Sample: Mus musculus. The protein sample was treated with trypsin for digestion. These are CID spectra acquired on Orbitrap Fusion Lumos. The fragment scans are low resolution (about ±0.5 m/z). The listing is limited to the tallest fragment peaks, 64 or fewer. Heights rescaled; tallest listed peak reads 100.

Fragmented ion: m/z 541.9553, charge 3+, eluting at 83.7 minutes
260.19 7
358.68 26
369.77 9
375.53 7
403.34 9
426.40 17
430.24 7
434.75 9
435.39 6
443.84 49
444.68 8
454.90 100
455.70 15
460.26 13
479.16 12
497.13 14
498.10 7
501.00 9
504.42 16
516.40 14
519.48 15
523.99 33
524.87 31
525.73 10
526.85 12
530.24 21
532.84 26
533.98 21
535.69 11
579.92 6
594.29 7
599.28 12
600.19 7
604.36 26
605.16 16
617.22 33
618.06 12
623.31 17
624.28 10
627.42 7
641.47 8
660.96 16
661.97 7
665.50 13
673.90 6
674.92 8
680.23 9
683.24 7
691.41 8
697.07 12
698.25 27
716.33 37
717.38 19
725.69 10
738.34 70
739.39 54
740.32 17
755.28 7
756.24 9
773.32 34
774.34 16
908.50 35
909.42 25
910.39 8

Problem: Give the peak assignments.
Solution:
  260.19 y2 +LK
  460.26 y4 +SL
  623.31 y5 +Y
  738.34 y6 +D
  369.77 y6++
  426.40 y7++ +I
  908.50 y8 +G
  454.90 y8++
  504.42 y9++ +V
  725.69 y13++
  617.22 b6
  716.33 b7 +V
  358.68 b7++
  773.32 b8 +G
  443.84 b9++ +I
  698.25 b7-H2O
  755.28 b8-H2O
  434.75 b9-H2O++
  673.90 b13-H2O++
  618.06 b6 13C
  717.38 b7 13C
  774.34 b8 13C
  909.42 y8 13C

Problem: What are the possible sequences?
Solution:
  SSVDDLVGIDYSLLK: confident